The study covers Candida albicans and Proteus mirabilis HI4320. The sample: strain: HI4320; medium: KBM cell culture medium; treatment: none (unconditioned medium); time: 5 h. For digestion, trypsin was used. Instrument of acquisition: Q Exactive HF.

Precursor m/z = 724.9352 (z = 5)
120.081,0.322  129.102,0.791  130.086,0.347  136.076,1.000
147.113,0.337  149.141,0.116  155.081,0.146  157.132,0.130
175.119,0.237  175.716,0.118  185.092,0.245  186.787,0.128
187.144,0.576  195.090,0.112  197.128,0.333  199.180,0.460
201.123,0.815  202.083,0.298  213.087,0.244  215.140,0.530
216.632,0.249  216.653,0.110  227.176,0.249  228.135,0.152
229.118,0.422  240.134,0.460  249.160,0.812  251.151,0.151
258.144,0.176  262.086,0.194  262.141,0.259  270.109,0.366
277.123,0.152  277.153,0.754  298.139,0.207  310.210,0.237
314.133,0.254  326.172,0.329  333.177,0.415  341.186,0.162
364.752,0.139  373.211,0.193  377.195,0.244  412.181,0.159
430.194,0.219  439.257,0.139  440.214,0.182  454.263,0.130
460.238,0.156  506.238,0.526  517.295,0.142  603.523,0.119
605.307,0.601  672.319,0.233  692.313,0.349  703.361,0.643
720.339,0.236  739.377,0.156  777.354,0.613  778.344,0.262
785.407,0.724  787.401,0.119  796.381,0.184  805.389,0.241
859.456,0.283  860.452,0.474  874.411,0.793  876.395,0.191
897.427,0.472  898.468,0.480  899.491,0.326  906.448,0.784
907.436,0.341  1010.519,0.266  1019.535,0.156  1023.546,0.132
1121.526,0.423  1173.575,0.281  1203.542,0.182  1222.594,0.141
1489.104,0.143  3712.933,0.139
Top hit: TTEKPDIIIAATHMGHYDDGNHGSNAPGDVEMAR
Estimated probability: 0.90
Calculated monoisotopic mass: 3619.6420 Da | Share of listed intensity explained: 27% | Backbone bonds with an ion: 11 of 33 | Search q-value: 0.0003
What each peak is:
Imm-Y	136.076
y1	175.119
b2-18	185.092
internal-PGD	270.109
b3-18	314.133
internal-PDI	326.172
y3	377.195
internal-PDII	439.257
internal-KPDI	454.263
b4	460.238
y4	506.238
y5	605.307
b6	672.319
y6	720.339
y7	777.354
b7	785.407
y8	874.411
y12	1203.542
Probable second peptide in the scan: ITLNM(+15.99)GVGEAIADK (2+), giving y1 147.113, b2 215.140, y2 262.141, y3 333.177, y5 517.295, y7 703.361, y9 859.456